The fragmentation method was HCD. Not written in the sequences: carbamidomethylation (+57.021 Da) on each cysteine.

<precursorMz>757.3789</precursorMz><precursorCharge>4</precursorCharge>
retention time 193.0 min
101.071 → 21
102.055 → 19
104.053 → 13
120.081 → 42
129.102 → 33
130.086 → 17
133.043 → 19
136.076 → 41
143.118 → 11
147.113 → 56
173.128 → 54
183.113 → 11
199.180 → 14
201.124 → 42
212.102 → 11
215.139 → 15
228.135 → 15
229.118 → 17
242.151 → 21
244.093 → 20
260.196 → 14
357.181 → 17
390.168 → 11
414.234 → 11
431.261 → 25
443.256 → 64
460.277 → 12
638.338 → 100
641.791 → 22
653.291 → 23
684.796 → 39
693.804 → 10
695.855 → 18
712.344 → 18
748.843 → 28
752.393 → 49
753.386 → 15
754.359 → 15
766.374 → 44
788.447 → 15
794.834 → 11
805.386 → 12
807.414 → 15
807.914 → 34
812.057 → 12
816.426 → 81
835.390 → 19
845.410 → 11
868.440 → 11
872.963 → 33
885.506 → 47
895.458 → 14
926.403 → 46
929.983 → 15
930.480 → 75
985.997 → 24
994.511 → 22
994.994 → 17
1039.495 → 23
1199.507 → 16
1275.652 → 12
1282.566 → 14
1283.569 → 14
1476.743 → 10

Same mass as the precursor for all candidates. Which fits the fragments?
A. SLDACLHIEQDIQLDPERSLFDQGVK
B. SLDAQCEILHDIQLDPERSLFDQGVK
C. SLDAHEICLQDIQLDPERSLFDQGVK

Final answer: C, SLDAHEICLQDIQLDPERSLFDQGVK.

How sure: very strong, 99%
Peak assignments:
y1 147.113
y4 431.261
y11++ 638.338
y12++ 695.855
y13++ 752.393
y14++ 816.426
y15++ 872.963
y16++ 930.480
y17++ 994.511
b2 201.124
b6 653.291
b7 766.374
b8 926.403
b9 1039.495
b11 1282.566
b11++ 641.791
y1-H2O 129.102
y1-NH3 130.086
y4-NH3 414.234
y14-H2O++ 807.414
y14-NH3++ 807.914
y17-NH3++ 985.997
b2-H2O 183.113
a2 173.128
int. LD 229.118
int. LQ 242.151
int. QD 244.093
Imm-Q 101.071
Imm-E 102.055
Imm-F 120.081
Imm-C(cam) 133.043
b11 M+1 1283.569